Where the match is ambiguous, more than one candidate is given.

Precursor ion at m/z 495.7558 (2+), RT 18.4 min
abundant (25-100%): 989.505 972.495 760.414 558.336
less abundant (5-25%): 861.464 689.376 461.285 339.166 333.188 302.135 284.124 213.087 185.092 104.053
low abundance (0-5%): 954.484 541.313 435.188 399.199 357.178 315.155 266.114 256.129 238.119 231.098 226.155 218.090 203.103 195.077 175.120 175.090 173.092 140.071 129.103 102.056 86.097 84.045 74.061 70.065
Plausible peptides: {"ETAMPKGTR": "99%"}
Modifications: none; Molecular formula: C40H71N13O14S; Precursor error: +0.6 ppm; Cleavages seen: 7 of 8; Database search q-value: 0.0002; Organism: Homo sapiens; Residues whose order the peaks leave open: G7-T8
Marked peaks:
175.120	y1
333.188	y3
461.285	y4
558.336	y5
689.376	y6
760.414	y7
861.464	y8
231.098	b2
302.135	b3
541.313	y5-NH3
213.087	b2-H2O
284.124	b3-H2O
102.056	a1
203.103	a2
173.092	internal-TA
226.155	internal-PK
70.065	immonium P
74.061	immonium T
84.045	immonium E-H2O
104.053	immonium M

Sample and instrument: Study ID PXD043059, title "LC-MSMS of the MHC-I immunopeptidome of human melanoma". Derived from Homo sapiens. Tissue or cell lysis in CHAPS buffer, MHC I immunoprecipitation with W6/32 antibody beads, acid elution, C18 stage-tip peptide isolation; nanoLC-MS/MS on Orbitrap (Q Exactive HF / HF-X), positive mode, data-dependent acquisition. Recorded for this sample: extract: MHC class I immunoprecipitated peptides. Undigested sample; no protease applied.